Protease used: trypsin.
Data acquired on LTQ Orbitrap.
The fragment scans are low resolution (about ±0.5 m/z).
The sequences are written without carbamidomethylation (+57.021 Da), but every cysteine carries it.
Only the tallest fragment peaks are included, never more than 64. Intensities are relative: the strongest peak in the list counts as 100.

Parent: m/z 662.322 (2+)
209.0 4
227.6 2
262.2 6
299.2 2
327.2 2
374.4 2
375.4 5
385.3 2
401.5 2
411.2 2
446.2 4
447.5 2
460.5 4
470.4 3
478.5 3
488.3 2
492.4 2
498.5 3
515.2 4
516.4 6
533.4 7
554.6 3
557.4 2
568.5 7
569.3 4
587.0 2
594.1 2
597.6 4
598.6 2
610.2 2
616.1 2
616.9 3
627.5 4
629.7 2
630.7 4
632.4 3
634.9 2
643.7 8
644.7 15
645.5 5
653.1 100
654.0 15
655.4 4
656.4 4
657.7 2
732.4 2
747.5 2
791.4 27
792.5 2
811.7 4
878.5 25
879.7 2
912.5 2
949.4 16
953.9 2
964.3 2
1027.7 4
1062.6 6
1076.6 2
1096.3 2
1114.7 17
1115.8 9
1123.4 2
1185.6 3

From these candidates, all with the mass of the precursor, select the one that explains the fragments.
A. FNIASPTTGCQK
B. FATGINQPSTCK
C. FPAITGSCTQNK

A (FNIASPTTGCQK). Matched b and y ions stand at 10 for A, 1 for B and 1 for C.

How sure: firm
Peak labels:
- 262.2: b2
- 375.4: b3
- 446.2: b4
- 516.4: b5-NH3
- 533.4: b5
- 653.1: precursor-H2O 2+
- 791.4: y7
- 792.5: y7 M+1
- 878.5: y8
- 949.4: y9
- 1062.6: y10